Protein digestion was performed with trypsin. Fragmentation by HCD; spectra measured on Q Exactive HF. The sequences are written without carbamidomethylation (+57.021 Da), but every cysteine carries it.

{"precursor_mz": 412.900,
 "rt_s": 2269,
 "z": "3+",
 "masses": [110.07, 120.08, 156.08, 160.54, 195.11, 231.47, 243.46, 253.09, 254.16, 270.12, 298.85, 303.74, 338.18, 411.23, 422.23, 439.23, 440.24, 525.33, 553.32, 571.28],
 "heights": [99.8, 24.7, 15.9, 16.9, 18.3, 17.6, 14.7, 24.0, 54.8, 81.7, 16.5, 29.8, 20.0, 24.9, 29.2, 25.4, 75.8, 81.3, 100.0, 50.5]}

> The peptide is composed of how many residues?
It has 10 residues.

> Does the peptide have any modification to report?
No, none.

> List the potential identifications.
RPWILTSLHN
How sure: 0.99
Runners-up: none

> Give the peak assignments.
110.07 imm(H); 253.09 y2-NH3; 254.16 b2; 270.12 y2; 422.23 b3-H2O; 439.23 int. TSLH; 440.24 b3; 525.33 a4; 553.32 b4; 571.28 y5

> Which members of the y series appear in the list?
y2 and y5.

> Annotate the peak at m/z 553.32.
The peak at m/z 553.32 is the ion b4, which here means the first 4 residues (RPWI), charge 1+.